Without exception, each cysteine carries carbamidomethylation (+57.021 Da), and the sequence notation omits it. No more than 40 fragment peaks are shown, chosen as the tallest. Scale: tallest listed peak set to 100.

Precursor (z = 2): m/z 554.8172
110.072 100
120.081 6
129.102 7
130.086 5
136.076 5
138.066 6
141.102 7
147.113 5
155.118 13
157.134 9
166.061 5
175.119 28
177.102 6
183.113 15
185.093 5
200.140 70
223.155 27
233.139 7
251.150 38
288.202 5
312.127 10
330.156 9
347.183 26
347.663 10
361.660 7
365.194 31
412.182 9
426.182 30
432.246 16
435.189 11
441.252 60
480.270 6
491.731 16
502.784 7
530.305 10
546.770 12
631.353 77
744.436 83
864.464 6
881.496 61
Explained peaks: 175.119 is y1, 288.202 is y2, 530.305 is y4, 631.353 is y5, 744.436 is y6, 881.496 is y7, 441.252 is y7++, 365.194 is b3, 864.464 is y7-NH3, 432.246 is y7-H2O++, 200.140 is a2, 223.155 is IH-CO internal, 251.150 is IH internal, 110.072 is imm. H
Match: NIHLTNQLR
Probability correct: 0.99
Lower-ranked matches: -
PTMs: none
Monoisotopic mass: 1107.6149 Da
Precursor error: +4.5 ppm
Bond coverage: 6 of 8
Source protein: CCDC113/CCDC96 coiled-coil domain-containing protein (CHLRE_03g160050v5, A0A2K3DWC0)

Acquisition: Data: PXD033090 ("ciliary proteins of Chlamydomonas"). Organism(s): Chlamydomonas reinhardtii. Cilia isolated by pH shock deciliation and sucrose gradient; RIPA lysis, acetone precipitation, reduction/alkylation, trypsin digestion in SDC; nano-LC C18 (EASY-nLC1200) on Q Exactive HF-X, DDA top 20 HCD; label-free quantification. Sample details: strain: 21gr (CC-1690, mt+); genotype: wild type; material: cilia. Enzyme used for proteolysis: trypsin. Which fragmentation method? HCD.